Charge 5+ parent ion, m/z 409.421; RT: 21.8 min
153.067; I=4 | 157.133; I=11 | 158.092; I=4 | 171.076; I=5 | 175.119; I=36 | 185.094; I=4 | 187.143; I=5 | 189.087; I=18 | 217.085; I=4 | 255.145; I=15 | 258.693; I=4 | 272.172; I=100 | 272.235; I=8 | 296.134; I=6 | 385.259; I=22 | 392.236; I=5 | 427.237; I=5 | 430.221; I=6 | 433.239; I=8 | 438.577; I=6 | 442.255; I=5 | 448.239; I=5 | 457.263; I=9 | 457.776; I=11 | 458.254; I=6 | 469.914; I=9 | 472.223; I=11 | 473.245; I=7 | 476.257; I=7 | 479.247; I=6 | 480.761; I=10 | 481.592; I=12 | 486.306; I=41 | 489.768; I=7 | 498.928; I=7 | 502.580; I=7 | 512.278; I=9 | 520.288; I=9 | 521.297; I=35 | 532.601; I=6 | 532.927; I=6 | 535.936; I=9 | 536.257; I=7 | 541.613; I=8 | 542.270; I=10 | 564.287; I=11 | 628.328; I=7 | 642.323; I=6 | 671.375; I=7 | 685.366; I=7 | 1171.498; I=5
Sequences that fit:
- SESVRRPWEKNSTTLPR [99%]
Theoretical neutral mass: 2042.0657 Da
Share of listed intensity explained: 47%
From protein: Vasodilator-stimulated phosphoprotein (VASP, P50552)
Taxon: Homo sapiens
Stretches of unproven order: S1-E2, S3-E9, S12-T13
Identified fragments: 175.119 -> y_1 +R, 272.172 -> y_2 +P, 385.259 -> y_3 +L, 486.306 -> y_4 +T, 217.085 -> b_2 +SE, 564.287 -> b_9²⁺, 628.328 -> b_10²⁺ +K, 685.366 -> b_11²⁺ +N, 158.092 -> y_1-NH3, 255.145 -> y_2-NH3, 542.270 -> b_5-NH3, 189.087 -> a_2

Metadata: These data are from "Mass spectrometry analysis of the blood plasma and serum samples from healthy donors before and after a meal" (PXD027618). The sample was obtained from Homo sapiens. Sample details: material: blood serum; clinical group: healthy; extract: endogenous peptides (below 10 kDa ultrafiltrate, C18 desalted). The experiment did not involve protease digestion of the sample. Instrument used: Q Exactive HF.